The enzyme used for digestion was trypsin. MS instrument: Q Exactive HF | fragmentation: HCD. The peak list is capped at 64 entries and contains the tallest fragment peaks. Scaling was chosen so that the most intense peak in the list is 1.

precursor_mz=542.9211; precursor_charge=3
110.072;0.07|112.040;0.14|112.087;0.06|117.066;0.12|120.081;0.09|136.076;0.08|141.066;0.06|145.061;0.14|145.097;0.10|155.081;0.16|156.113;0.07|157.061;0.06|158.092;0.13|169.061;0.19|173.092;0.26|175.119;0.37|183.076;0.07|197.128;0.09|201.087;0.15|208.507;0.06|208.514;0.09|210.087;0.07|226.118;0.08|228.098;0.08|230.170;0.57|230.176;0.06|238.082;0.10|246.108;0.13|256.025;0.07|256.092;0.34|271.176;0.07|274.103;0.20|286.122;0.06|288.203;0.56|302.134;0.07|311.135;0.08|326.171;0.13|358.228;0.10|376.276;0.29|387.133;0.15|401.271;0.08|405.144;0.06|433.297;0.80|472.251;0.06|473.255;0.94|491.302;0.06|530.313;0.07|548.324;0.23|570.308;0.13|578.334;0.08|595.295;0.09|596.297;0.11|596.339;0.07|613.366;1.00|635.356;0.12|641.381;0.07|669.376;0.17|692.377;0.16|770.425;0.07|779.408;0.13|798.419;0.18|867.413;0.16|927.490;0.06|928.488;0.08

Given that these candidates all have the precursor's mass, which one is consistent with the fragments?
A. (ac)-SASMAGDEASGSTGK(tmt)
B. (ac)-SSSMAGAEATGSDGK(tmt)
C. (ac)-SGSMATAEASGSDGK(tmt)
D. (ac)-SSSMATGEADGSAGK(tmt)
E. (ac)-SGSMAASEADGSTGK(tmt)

C, (ac)-SGSMATAEASGSDGK(tmt).

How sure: 0.99
Matched peaks:
169.061	b2-H2O
230.170	tag ion
246.108	a3
256.092	b3-H2O
274.103	b3
302.134	internal TAE
376.276	y1
387.133	b4-H2O
405.144	b4
433.297	y2
530.313	y3-H2O
548.324	y3
635.356	y4
692.377	y5
779.408	y6